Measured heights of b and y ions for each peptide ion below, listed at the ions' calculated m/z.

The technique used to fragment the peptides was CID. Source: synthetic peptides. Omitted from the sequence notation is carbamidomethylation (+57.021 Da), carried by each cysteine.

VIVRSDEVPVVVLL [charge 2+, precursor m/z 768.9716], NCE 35
245.186 : 200 [y2]
344.254 : 200 [y3]
547.814 : 400 [b10++]
597.348 : 3899 [b11++]
639.444 : 1999 [y6]
646.882 : 9999 [b12++]
703.424 : 6899 [b13++]
738.512 : 200 [y7]
799.431 : 200 [b7]
898.499 : 3200 [b8]
1094.620 : 700 [b10]
1193.689 : 1400 [b11]
1292.757 : 1000 [b12]

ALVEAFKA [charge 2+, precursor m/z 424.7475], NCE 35
185.128 : 3300 [b2]
218.150 : 700 [y2]
284.197 : 1500 [b3]
332.687 : 2700 [y6++]
365.218 : 1200 [y3]
380.224 : 9999 [b7++]
389.229 : 500 [y7++]
413.239 : 1300 [b4]
436.255 : 1300 [y4]
484.277 : 800 [b5]
565.298 : 3601 [y5]
631.345 : 1899 [b6]
664.366 : 8300 [y6]
759.440 : 2199 [b7]

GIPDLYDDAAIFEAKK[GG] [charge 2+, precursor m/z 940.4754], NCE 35
389.251 : 300 [y2]
460.288 : 700 [y3]
496.277 : 200 [b5]
589.330 : 600 [y4]
659.340 : 300 [b6]
736.399 : 2300 [y5]
749.383 : 300 [y12++]
774.367 : 200 [b7]
810.401 : 200 [b15++]
849.483 : 1100 [y6]
855.423 : 9999 [y14++]
889.394 : 400 [b8]
911.965 : 1000 [y15++]
920.520 : 800 [y7]
991.557 : 600 [y8]
1031.468 : 400 [b10]
1106.584 : 700 [y9]
1144.552 : 600 [b11]
1221.611 : 800 [y10]
1291.620 : 300 [b12]
1384.674 : 900 [y11]
1420.663 : 200 [b13]
1491.700 : 200 [b14]
1497.758 : 100 [y12]
1619.795 : 300 [b15]

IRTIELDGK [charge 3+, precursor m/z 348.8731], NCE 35
147.113 : 508 [y1]
186.124 : 847 [b3++]
204.134 : 3388 [y2]
216.626 : 2712 [y4++]
242.666 : 1694 [b4++]
270.192 : 1186 [b2]
281.148 : 1017 [y5++]
307.187 : 9999 [b5++]
319.161 : 3899 [y3]
337.690 : 678 [y6++]
363.729 : 1526 [b6++]
371.240 : 678 [b3]
388.213 : 847 [y7++]
421.243 : 2712 [b7++]
432.245 : 8983 [y4]
449.753 : 170 [b8++]
466.264 : 1694 [y8++]
484.324 : 3388 [b4]
561.288 : 5590 [y5]
613.367 : 2881 [b5]

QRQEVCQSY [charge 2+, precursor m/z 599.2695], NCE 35
182.081 : 900 [y1]
269.113 : 3100 [y2]
285.167 : 600 [b2]
397.172 : 1500 [y3]
401.187 : 500 [b6++]
413.226 : 300 [b3]
465.217 : 1500 [b7++]
508.733 : 9999 [b8++]
542.268 : 1500 [b4]
557.202 : 7099 [y4]
641.337 : 8197 [b5]
656.271 : 700 [y5]
785.313 : 600 [y6]
801.367 : 2700 [b6]
913.372 : 1200 [y7]
929.426 : 3999 [b7]
1016.458 : 500 [b8]

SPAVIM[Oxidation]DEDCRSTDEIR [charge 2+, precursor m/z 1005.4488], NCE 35
288.203 : 714 [y2]
355.198 : 286 [b4]
417.246 : 3857 [y3]
468.282 : 714 [b5]
518.746 : 286 [y8++]
532.273 : 143 [y4]
576.259 : 143 [y9++]
615.317 : 143 [b6]
633.320 : 571 [y5]
640.780 : 1285 [y10++]
645.776 : 286 [b11++]
698.294 : 857 [y11++]
720.352 : 1571 [y6]
730.344 : 1142 [b7]
771.812 : 428 [y12++]
797.330 : 857 [b14++]
859.387 : 1000 [b8]
876.453 : 571 [y7]
877.888 : 2142 [y14++]
913.406 : 2571 [y15++]
918.393 : 1428 [b16++]
961.933 : 5141 [y16++]
974.414 : 9999 [b9]
1036.484 : 7997 [y8]
1134.444 : 428 [b10]
1151.511 : 571 [y9]
1280.554 : 2142 [y10]
1290.545 : 143 [b11]
1395.580 : 286 [y11]
1542.616 : 143 [y12]
1593.652 : 4428 [b14]
1722.695 : 857 [b15]
1835.779 : 1000 [b16]

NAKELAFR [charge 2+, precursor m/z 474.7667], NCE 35
175.119 : 1100 [y1]
253.658 : 200 [y4++]
278.658 : 100 [b5++]
314.182 : 1999 [b3]
322.187 : 1999 [y2]
382.227 : 300 [y6++]
393.224 : 2900 [y3]
417.745 : 3798 [y7++]
443.225 : 2099 [b4]
506.309 : 3000 [y4]
556.309 : 1100 [b5]
627.346 : 1000 [b6]
635.351 : 9999 [y5]
774.414 : 1000 [b7]
834.483 : 200 [y7]